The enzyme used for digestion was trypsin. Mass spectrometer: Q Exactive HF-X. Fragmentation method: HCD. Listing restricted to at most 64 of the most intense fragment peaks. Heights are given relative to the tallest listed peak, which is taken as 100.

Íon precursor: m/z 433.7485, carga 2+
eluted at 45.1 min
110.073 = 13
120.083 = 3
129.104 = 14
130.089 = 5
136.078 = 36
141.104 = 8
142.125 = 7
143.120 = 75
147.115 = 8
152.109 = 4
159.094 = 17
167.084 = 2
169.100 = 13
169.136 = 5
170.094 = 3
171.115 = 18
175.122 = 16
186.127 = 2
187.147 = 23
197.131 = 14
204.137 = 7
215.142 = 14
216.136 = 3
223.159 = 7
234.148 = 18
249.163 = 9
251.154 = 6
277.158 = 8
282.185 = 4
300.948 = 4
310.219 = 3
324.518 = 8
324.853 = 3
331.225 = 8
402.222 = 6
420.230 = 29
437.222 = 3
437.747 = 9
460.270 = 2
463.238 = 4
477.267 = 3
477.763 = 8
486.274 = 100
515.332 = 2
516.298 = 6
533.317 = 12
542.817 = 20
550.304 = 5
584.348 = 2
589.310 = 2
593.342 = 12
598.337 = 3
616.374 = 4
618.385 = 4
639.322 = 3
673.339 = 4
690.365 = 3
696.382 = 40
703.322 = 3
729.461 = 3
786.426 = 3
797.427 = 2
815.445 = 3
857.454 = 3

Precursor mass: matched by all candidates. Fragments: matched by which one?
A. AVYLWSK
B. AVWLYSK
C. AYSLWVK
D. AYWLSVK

Option A, AVYLWSK. Per candidate, the matched b and y ions number 6 for A, 4 for B, 1 for C and 1 for D.

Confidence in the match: 0.99
Marked peaks: 143.120 = a2, 696.382 = y5, 136.078 = Imm-Y, 420.230 = y3, 171.115 = b2, 234.148 = y2, 159.094 = Imm-W, 129.104 = y1-H2O, 533.317 = y4, 147.115 = y1, 402.222 = y3-H2O, 130.089 = y1-NH3, 463.238 = int(YLW), 216.136 = y2-H2O
Apparently also in the isolation window: HLADLLGK, 2+, precursor 433.76. Ions: 204.137 = y2, 251.154 = b2, 437.222 = b4, 550.304 = b5, 616.374 = y6, 729.461 = y7